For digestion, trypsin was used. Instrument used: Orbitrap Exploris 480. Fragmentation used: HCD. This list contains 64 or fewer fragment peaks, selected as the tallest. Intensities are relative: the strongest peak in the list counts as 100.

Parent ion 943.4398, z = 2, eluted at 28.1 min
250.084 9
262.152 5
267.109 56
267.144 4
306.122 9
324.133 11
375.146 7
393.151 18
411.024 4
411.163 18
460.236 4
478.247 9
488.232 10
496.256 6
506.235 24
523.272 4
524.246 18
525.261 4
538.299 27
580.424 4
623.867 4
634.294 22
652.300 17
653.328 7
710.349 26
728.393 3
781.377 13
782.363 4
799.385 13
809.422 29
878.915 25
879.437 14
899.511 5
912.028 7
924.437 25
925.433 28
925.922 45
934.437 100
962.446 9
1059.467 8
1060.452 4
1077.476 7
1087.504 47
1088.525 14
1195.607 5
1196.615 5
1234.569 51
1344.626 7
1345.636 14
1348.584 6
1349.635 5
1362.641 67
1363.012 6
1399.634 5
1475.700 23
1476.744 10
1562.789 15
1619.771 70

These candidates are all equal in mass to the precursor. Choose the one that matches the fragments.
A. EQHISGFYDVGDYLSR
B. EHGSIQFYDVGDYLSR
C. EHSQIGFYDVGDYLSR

EHGSIQFYDVGDYLSR, labeled B. Matching the b and y ions to the spectrum gives 14 for A, 21 for B and 16 for C.

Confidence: 99%
Fragment annotation:
y2	262.152
b2	267.109
b3-H2O	306.122
b3	324.133
b4-H2O	393.151
b4	411.163
a5	496.256
b5-H2O	506.235
b5	524.246
y4	538.299
b6-H2O	634.294
b6	652.300
y5	653.328
y6	710.349
b7-H2O	781.377
b7	799.385
y7	809.422
y15(2+)	878.915
y8	924.437
y8+i	925.433
prec-H2O(2+)	934.437
b8	962.446
b9-H2O	1059.467
b9-NH3	1060.452
b9	1077.476
y9	1087.504
y10	1234.569
y11-H2O	1344.626
b12	1348.584
y11	1362.641
y12	1475.700
y14	1619.771